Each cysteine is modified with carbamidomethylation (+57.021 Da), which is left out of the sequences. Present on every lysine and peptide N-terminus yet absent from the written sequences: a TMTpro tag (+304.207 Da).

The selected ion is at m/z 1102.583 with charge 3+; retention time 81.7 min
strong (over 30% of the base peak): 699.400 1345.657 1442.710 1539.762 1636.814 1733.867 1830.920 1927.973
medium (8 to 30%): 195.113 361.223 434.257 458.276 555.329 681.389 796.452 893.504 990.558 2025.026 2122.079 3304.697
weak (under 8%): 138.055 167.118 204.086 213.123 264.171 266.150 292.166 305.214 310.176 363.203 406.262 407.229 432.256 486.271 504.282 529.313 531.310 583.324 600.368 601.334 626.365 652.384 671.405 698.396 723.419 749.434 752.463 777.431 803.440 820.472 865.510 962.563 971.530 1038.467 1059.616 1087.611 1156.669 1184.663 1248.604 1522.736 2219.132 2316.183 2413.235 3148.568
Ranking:
1) EPPAPPPPPPPPPPPPPPPLPTYASCSPR (confidence 0.99)
PTMs: only the fixed ones; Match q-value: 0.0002; Source protein: WAS/WASL-interacting protein family member 3 (Wipf3, Q9Z0G8); Protein positions: 292-320; Order not shown by the fragments: P3-A4, P19-L20, P21-R29
Fragment annotation: 167.118 [int PP-CO], 195.113 [int PP], 266.150 [int PPA], 292.166 [int PPP], 305.214 [cleaved tag], 363.203 [int PPAP], 406.262 [a1+], 434.257 [b1+], 486.271 [int PPPPP], 531.310 [b2+], 583.324 [int PPPPPP], 600.368 [a3+], 671.405 [a4+], 681.389 [b4-H2O+], 699.400 [b4+], 796.452 [b5+], 865.510 [a6+], 893.504 [b6+], 962.563 [a7+], 990.558 [b7+], 1038.467 [y9+], 1059.616 [a8+], 1087.611 [b8+], 1156.669 [a9+], 1184.663 [b9+], 1248.604 [y11+], 1345.657 [y12+], 1442.710 [y13+], 1522.736 [y14-NH3+], 1539.762 [y14+], 1636.814 [y15+], 1733.867 [y16+], 1830.920 [y17+], 1927.973 [y18+], 2025.026 [y19+], 2122.079 [y20+], 2219.132 [y21+], 2316.183 [y22+], 2413.235 [y23+]

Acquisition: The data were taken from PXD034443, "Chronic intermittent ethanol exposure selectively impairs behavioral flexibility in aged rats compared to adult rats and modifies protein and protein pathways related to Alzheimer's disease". The sample was obtained from Rattus norvegicus. Conditions of this sample: material: hippocampus; time: young adult (8 weeks old at start); tmt mix: ethanol gavage and water gavage rats; fraction: 22. The digest was prepared with trypsin. The spectra were recorded on Q Exactive HF.